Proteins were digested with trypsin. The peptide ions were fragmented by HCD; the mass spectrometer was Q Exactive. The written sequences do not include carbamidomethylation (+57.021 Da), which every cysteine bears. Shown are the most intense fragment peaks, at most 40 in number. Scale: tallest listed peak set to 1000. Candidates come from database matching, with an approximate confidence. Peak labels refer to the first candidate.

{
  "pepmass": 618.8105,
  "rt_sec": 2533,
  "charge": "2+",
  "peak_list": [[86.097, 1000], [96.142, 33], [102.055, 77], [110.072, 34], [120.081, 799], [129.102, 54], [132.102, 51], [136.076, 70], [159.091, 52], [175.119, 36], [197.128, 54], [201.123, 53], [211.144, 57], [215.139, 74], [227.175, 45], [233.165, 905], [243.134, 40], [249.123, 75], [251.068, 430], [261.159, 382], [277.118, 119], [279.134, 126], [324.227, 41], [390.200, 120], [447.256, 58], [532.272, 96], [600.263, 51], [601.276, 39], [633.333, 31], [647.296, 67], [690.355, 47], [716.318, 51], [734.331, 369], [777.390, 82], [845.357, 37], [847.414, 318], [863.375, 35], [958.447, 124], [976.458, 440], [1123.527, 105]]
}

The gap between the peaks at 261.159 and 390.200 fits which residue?
The two peaks differ by 129.041; this matches glutamate (E), residue mass 129.043.

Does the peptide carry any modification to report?
No modifications to list.

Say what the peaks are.
132.102 -> y1, 532.272 -> y4, 647.296 -> y5, 734.331 -> y6, 847.414 -> y7, 1123.527 -> y9, 261.159 -> b2, 390.200 -> b3, 243.134 -> y2-H2O, 716.318 -> y6-H2O, 233.165 -> a2, 201.123 -> int. LS, 249.123 -> int. FE-CO, 277.118 -> int. FE, 86.097 -> L/I immonium, 102.055 -> E immonium, 120.081 -> F immonium

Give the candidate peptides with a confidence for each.
- LFELSDRDEL [99%]

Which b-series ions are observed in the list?
b2 and b3.